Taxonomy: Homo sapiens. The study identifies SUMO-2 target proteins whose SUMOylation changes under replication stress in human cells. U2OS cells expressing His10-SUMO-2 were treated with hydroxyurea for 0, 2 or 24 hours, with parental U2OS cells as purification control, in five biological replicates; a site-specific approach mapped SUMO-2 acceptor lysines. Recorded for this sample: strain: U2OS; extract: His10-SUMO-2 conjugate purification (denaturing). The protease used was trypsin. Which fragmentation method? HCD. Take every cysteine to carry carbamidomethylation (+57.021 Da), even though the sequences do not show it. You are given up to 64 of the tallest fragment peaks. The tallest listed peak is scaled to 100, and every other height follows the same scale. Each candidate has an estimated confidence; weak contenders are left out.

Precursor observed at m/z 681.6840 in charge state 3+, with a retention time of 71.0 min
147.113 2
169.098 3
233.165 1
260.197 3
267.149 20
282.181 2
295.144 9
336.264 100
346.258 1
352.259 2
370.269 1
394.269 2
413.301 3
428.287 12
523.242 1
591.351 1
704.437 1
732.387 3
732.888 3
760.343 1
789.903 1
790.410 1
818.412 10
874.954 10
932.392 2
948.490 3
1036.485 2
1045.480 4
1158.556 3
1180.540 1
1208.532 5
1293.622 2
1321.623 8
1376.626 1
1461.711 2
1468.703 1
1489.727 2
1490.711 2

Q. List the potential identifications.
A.
#1 FFLGDLCSRQDLYPALK (0.99)

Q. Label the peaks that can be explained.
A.
147.113  y1
260.197  y2
428.287  y4
591.351  y5
704.437  y6
732.387  y12^2
789.903  y13^2
818.412  y14^2
874.954  y15^2
948.490  y16^2
295.144  b2
267.149  a2
282.181  internal-PAL
732.888  y12^2 13C
790.410  y13^2 13C

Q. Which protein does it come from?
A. Sterol-4-alpha-carboxylate 3-dehydrogenase, decarboxylating (NSDHL, Q15738), residues 80 to 96.

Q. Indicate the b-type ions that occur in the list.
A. b2.

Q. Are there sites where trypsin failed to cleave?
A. 1 missed: after R9.